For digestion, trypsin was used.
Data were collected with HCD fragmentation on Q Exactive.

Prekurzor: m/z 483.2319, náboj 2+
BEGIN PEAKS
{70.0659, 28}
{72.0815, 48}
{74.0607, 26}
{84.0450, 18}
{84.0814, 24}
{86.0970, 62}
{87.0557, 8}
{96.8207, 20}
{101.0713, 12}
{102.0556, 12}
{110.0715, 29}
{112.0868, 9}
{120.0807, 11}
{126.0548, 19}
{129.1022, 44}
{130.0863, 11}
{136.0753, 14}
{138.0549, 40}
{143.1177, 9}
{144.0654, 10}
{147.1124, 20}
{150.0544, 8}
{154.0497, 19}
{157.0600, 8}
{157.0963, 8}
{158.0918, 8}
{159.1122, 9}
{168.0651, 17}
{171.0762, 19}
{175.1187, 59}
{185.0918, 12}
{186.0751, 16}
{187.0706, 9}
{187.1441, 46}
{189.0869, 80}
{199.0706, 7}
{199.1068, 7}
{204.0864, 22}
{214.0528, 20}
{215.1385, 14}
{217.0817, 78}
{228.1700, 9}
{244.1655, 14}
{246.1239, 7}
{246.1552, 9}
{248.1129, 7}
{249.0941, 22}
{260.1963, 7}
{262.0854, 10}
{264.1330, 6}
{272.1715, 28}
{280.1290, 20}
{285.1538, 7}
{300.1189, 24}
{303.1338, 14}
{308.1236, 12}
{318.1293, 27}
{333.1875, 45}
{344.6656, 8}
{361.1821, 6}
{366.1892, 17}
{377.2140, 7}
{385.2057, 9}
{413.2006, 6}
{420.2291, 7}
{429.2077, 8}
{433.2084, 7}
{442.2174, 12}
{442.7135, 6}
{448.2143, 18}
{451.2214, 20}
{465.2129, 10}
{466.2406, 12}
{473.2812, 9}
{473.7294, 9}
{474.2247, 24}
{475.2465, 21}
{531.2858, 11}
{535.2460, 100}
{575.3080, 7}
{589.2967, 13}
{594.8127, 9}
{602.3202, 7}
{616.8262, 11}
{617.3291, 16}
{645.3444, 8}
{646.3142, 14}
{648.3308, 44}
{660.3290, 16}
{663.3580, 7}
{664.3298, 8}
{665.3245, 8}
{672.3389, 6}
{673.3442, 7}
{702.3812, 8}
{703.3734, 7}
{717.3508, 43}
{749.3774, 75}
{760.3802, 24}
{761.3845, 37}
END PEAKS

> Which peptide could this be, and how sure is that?
1. SETLSDGTR (confident, 99%)

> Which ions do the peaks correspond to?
{"y(5)": 535.2460, "a(2)": 189.0869, "b(2)": 217.0817, "y(7)": 749.3774, "imm L/I": 86.0970, "y(1)": 175.1187, "y(3)": 333.1875, "y(6)": 648.3308, "b(3)": 318.1293, "imm T": 74.0607, "b(3)-H2O": 300.1189, "parent-H2O++": 474.2247, "imm E-H2O": 84.0450, "y(4)": 448.2143, "y(7)-H2O++": 366.1892, "imm E": 102.0556, "imm R-NH3": 112.0868, "y(1)-NH3": 158.0918, "b(2)-H2O": 199.0706, "b(4)-H2O": 413.2006}

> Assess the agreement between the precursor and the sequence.
The theoretical value, m/z 483.2304, yields a relative error of +3.2 ppm.